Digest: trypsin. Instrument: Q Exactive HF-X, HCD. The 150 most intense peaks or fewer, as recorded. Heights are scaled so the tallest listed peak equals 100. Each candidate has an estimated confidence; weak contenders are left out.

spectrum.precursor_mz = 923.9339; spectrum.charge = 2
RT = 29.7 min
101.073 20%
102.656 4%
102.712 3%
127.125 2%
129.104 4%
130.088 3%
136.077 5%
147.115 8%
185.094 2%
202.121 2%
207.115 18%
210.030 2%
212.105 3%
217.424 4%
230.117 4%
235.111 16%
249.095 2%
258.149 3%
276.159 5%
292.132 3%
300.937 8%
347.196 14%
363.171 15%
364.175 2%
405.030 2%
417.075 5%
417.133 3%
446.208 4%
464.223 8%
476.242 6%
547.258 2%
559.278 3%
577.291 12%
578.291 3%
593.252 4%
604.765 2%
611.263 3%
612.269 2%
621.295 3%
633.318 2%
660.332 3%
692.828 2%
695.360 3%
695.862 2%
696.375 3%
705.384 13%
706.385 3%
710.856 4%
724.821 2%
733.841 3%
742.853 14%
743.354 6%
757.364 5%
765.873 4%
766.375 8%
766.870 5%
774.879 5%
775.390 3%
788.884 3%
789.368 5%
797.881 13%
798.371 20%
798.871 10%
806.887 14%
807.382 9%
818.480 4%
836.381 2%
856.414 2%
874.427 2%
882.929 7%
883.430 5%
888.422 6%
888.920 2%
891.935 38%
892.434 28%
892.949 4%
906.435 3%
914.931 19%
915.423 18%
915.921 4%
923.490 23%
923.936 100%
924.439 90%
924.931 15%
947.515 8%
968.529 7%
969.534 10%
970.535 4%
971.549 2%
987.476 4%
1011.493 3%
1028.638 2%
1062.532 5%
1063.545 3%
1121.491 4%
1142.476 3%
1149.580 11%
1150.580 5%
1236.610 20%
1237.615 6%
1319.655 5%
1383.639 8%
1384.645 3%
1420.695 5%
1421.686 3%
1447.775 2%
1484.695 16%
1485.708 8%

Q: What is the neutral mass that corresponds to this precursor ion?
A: Multiplying (m/z − 1.00728) by 2 gives a neutral mass of 1845.853 Da.

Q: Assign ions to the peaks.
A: 147.115: y1 +K | 276.159: y2 +E | 347.196: y3 +A | 476.242: y4 +E | 577.291: y5 +T | 705.384: y6 +K | 818.480: y7 +I | 947.515: y8 +E | 1062.532: y9 +D | 1149.580: y10 +S | 1236.610: y11 +S | 1383.639: y12 +M(ox) | 1484.695: y13 +T | 742.853: y13 2+ | 806.887: y14 2+ +Q | 888.422: y15 2+ +Y | 235.111: b2 +AY | 363.171: b3 +Q | 464.223: b4 +T | 611.263: b5 +M(ox) | 1142.476: b10 | 129.104: y1-H2O | 130.088: y1-NH3 | 258.149: y2-H2O | 559.278: y5-H2O | 1319.655: y12-CH4SO | 1420.695: y13-CH4SO | 710.856: y13-CH4SO 2+ | 733.841: y13-H2O 2+ | 774.879: y14-CH4SO 2+ | 797.881: y14-H2O 2+ | 798.371: y14-NH3 2+ | 856.414: y15-CH4SO 2+ | 446.208: b4-H2O | 547.258: b5-CH4SO | 593.252: b5-H2O | 207.115: a2 | 891.935: parent-CH4SO 2+ | 914.931: parent-H2O 2+ | 923.936: parent 2+ | 202.121: int. QT-CO | 212.105: int. QT-H2O | 230.117: int. QT | 249.095: int. TM(ox) | 292.132: int. YQ | 101.073: imm(Q) | 136.077: imm(Y) | 364.175: b3 isotope | 578.291: y5 isotope | 612.269: b5 isotope | 706.385: y6 isotope | 743.354: y13 2+ isotope | 798.871: y14-NH3 2+ isotope | 807.382: y14 2+ isotope | 888.920: y15 2+ isotope | 892.434: parent-CH4SO 2+ isotope | 924.439: parent 2+ isotope | 1063.545: y9 isotope | 1150.580: y10 isotope | 1237.615: y11 isotope | 1384.645: y12 isotope | 1485.708: y13 isotope

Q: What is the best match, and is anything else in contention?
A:
1. AYQTM(ox)SSDEIKTEAEK	99%

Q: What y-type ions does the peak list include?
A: y1, y2, y3, y4, y5, y6, y7, y8, y9, y10, y11, y12, y13, y14 and y15.